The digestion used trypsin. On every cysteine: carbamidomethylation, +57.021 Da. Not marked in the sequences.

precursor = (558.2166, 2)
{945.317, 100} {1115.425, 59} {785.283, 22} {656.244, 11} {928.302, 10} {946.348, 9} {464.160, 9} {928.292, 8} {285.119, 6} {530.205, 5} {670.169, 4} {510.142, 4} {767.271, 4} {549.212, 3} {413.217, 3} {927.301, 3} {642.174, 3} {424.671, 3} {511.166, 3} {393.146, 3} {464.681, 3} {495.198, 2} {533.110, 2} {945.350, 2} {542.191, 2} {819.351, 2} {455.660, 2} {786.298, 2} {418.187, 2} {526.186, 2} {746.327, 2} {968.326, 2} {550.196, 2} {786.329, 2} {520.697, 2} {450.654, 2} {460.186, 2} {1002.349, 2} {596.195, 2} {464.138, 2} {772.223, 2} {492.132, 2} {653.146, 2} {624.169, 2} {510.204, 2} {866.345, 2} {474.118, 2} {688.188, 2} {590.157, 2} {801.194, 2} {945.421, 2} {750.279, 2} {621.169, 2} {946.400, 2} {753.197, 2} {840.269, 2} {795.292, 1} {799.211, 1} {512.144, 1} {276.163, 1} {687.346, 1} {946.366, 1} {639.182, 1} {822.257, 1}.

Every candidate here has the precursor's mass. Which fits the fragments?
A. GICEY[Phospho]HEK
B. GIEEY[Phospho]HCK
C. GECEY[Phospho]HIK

GICEY[Phospho]HEK, labeled A. Matched b and y fragment ions: 7 for A, 1 for B and 0 for C.

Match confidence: confident, 99%
Fragment annotation:
ion	m/z
y5 2+	393.146
y3	413.217
b4	460.186
y6-H2O 2+	464.160
internal EY[Phospho]H-H2O	492.132
internal EY[Phospho]H	510.142
y7-H2O 2+	520.697
internal CEY[Phospho]	533.110
precursor-H2O 2+	549.212
internal EY[Phospho]HE	639.182
y4	656.244
internal CEY[Phospho]H	670.169
y5-H2O	767.271
y5	785.283
b6-H2O	822.257
b6	840.269
y6-H2O	927.301
y6-NH3	928.292
y6	945.317
precursor	1115.425